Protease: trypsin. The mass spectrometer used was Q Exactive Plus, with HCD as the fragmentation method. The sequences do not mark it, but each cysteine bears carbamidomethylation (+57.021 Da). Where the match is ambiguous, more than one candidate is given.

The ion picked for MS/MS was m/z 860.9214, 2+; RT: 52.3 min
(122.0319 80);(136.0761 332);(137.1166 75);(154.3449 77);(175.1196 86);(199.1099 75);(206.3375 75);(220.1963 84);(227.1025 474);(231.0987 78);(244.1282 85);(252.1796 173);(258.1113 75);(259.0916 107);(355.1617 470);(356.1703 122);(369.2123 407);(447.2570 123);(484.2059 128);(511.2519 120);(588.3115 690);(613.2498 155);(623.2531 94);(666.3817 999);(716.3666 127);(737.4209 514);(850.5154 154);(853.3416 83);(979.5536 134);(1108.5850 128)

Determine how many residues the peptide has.
The peptide has 15 residues.

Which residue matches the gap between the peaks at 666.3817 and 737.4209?
Taking the difference yields 71.0392, in agreement with alanine (A), residue mass 71.0371.

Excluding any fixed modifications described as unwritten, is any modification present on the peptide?
Yes, the peptide is modified: a heavy SILAC label on R15.

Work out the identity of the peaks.
- y3, 369.2123
- y6, 666.3817
- y7, 737.4209
- y8, 850.5154
- y9, 979.5536
- y10, 1108.5850
- b2, 259.0916
- b5, 613.2498
- a2, 231.0987
- internal EP-CO, 199.1099
- internal EP, 227.1025
- internal EQ, 258.1113
- internal PEQ, 355.1617
- internal EPEQ, 484.2059

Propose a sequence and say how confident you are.
EEPEQEEIAPSLPSR(+10.01) (prob. 0.99)